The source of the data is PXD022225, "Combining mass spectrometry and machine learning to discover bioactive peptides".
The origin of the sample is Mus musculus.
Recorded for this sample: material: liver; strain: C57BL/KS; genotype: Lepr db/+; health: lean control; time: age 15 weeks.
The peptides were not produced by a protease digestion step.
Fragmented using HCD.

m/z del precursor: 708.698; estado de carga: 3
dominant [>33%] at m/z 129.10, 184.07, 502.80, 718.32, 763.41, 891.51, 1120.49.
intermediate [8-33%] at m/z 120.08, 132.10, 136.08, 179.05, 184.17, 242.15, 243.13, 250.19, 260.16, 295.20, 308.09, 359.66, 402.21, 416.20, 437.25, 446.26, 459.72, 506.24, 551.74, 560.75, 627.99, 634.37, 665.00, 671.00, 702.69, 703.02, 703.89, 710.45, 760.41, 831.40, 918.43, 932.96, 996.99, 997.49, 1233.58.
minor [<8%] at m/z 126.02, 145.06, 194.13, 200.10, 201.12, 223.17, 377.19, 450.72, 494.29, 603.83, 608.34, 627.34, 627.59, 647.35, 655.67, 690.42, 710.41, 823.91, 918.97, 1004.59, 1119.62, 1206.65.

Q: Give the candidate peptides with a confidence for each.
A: YGREPDLSSDIKERFAQL - 99%

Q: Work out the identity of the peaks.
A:
y1	132.10
y2	260.16
y5	634.37
y6	763.41
y7	891.51
y7 2+	446.26
y8	1004.59
y8 2+	502.80
y9	1119.62
y10	1206.65
y10 2+	603.83
y11 2+	647.35
y12 2+	703.89
b3	377.19
b4	506.24
b6	718.32
b6 2+	359.66
b7	831.40
b7 2+	416.20
b8	918.43
b8 2+	459.72
b10	1120.49
b10 2+	560.75
b11	1233.58
b14 2+	823.91
b16 2+	932.96
b17 2+	996.99
y2-H2O	242.15
y2-NH3	243.13
y7-H2O 2+	437.25
y8-NH3 2+	494.29
b8-H2O 2+	450.72
b10-H2O 2+	551.74
parent-H2O 3+	702.69
parent-NH3 3+	703.02
internal-AQ	200.10
internal-LS	201.12
immonium F	120.08
immonium Y	136.08
b17 2+ M+1	997.49

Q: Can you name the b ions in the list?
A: b3, b4, b6, b7, b8, b10, b11, b14, b16 and b17.